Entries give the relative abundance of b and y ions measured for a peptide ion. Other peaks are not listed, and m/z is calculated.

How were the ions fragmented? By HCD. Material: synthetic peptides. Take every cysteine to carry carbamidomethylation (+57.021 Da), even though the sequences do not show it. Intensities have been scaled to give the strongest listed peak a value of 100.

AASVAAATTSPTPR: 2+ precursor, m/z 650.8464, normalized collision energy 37
143.0815,36 (b2)
175.1190,4 (y1)
230.1135,40 (b3)
272.1717,13 (y2)
329.1819,22 (b4)
373.2194,2 (y3)
400.2191,10 (b5)
470.2722,25 (y4)
557.3042,31 (y5)
658.3519,35 (y6)
759.3995,66 (y7)
830.4366,80 (y8)
901.4738,93 (y9)
928.4734,10 (b11)
972.5109,100 (y10)
1071.5793,7 (y11)
1158.6113,6 (y12)

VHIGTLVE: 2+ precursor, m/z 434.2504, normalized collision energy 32
148.0604,100 (y1)
237.1346,47 (b2)
247.1288,20 (y2)
350.2187,31 (b3)
407.2401,6 (b4)
508.2878,32 (b5)
621.3719,59 (b6)
720.4403,9 (b7)

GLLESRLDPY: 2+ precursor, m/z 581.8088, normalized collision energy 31
171.1128,27 (b2)
279.1339,98 (y2)
284.1969,9 (b3)
394.1609,4 (y3)
496.7560,4 (y8^2)
656.3726,8 (b6)
750.3781,50 (y6)
879.4207,77 (y7)
884.4836,100 (b8)
992.5048,59 (y8)

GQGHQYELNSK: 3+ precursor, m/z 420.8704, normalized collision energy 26
147.1128,12 (y1)
186.0873,21 (b2)
231.1396,2 (y4^2)
234.1448,24 (y2)
348.1878,31 (y3)
377.1925,1 (y6^2)
380.1677,2 (b4)
441.2218,2 (y7^2)
461.2718,53 (y4)
508.2263,2 (b5)
509.7513,12 (y8^2)
538.2620,100 (y9^2)
590.3144,32 (y5)
671.2896,3 (b6)
753.3777,34 (y6)
800.3322,4 (b7)
881.4363,34 (y7)